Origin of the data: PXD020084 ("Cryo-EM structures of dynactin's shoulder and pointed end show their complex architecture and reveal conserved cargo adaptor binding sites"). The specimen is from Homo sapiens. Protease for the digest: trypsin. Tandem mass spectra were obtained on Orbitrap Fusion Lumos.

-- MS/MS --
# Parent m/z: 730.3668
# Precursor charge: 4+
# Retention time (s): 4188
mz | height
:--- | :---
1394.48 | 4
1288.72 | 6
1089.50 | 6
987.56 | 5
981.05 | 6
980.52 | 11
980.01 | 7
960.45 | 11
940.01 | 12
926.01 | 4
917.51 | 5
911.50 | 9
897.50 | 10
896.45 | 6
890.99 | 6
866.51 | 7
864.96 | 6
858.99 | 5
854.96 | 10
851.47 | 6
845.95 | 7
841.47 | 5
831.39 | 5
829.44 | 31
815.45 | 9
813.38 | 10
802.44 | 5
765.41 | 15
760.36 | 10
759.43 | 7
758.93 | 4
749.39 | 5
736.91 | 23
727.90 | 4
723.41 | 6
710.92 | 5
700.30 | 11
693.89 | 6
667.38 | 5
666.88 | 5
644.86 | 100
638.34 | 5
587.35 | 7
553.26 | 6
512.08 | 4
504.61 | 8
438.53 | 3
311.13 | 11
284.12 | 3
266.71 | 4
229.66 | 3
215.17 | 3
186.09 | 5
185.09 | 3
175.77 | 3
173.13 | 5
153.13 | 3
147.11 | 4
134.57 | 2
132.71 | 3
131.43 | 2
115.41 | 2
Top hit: RFNRYPLIIDPSGQATEFIM[Oxidation]NEYK
Confidence: 99%
Modified residues: oxidation on M20 | Molecular formula: C132H200N34O39S | Intensity explained: 51% | Cleavages seen: 12 of 23 | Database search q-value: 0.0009 | From protein: Cytoplasmic dynein 1 heavy chain 1 (DYNC1H1, Q14204) | Protein positions: 3582-3605 | Protein's organism: Homo sapiens | Order not fixed by the main ion series: R1-I9, P11-S12, N21-Y23
Fragment annotation: 644.86: b10^2, 829.44: b14^2, 736.91: b12^2, 765.41: b13^2, 960.45: y7, 700.30: y5, 813.38: y6, 980.01: b17^2, 587.35: b9^2, 864.96: b15^2, 896.45: y7-CH4SO, 553.26: y4, 1288.72: b10, 1089.50: y8, 186.09: GQ internal, 727.90: b12-H2O^2, 147.11: y1, 185.09: PS internal